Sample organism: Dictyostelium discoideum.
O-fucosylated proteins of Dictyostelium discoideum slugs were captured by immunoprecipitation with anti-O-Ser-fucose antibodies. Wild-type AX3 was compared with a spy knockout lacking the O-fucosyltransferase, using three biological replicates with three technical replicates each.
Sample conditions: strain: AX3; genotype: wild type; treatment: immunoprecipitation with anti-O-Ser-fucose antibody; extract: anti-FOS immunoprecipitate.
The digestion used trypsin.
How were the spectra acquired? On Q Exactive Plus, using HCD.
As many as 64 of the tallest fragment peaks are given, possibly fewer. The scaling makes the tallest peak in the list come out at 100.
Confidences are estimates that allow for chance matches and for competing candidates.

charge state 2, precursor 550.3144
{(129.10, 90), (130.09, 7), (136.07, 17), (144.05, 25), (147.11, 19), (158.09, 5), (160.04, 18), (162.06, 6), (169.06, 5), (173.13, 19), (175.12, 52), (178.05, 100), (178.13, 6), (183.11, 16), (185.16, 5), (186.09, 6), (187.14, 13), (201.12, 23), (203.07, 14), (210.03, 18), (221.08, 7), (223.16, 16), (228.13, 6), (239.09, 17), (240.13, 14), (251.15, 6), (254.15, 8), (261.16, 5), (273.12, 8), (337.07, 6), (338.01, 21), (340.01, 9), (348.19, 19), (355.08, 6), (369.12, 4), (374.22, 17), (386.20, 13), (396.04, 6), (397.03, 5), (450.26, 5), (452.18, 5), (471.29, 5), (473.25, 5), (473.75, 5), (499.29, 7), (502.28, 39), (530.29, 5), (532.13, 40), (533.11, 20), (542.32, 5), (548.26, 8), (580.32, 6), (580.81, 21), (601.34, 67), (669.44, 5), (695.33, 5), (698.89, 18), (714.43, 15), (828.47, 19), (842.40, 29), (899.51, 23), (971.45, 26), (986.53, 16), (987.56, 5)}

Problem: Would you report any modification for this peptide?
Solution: No reportable modification.

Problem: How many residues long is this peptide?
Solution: Peptide length = 10 residues.

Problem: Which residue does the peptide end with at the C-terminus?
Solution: Arginine (R).

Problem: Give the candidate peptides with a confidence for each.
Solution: LSANLVQAQR [99%]

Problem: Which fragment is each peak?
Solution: y1 at 175.12 | y3 at 374.22 | y4 at 502.28 | y5 at 601.34 | y6 at 714.43 | y7 at 828.47 | y8 at 899.51 | y8²⁺ at 450.26 | y9 at 986.53 | b2 at 201.12 | b4 at 386.20 | b5 at 499.29 | y1-NH3 at 158.09 | b2-H2O at 183.11 | b3-H2O at 254.15 | a2 at 173.13 | a5 at 471.29 | internal SAN at 273.12

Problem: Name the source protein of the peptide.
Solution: 6-phosphogluconate dehydrogenase, decarboxylating (gnd, Q8TA03), residues 447 to 456.

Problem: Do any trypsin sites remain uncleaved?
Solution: None.